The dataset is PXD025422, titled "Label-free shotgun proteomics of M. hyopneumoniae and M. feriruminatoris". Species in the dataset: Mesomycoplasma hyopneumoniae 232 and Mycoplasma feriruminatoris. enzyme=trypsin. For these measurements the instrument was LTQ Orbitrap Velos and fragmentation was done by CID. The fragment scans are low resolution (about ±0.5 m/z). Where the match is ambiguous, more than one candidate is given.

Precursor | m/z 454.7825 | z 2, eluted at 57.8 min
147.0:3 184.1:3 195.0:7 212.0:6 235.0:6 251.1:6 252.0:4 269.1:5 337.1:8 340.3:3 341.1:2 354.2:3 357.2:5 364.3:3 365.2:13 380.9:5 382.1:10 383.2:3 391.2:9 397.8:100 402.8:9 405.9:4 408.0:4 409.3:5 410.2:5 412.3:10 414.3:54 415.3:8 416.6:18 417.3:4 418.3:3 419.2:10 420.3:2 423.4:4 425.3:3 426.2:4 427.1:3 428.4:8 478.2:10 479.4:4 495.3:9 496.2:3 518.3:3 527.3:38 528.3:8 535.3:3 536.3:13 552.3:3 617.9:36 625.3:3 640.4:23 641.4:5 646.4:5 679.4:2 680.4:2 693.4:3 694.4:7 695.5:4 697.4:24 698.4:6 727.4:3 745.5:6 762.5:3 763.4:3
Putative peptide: NPGLIGPLK
Conf.: 99%
Elemental formula: C42H73N11O11; Theoretical neutral mass: 907.5491 Da; Mass error: +1.5 ppm; Share of listed intensity explained: 63%; Source protein: tRNA N6-adenosine threonylcarbamoyltransferase (tsaD, Q5ZZQ1); Location: 79-87; Measured neutral mass: 907.550 Da; Stretches of unproven order: P7-L8
Peak assignments: 147.0 = y1+, 184.1 = a2+, 195.0 = b2-NH3+, 212.0 = b2+, 251.1 = b3-H2O+, 269.1 = b3+, 354.2 = a4+, 357.2 = y3+, 364.3 = b4-H2O+, 365.2 = b4-NH3+, 382.1 = b4+, 383.2 = b4+ iso1, 397.8 = y8++, 414.3 = y4+, 415.3 = y4+ iso1, 478.2 = b5-NH3+, 479.4 = b5-NH3+ iso1, 495.3 = b5+, 496.2 = b5+ iso1, 527.3 = y5+, 528.3 = y5+ iso1, 535.3 = b6-NH3+, 552.3 = b6+, 640.4 = y6+, 641.4 = y6+ iso1, 697.4 = y7+, 698.4 = y7+ iso1, 745.5 = b8-NH3+, 762.5 = b8+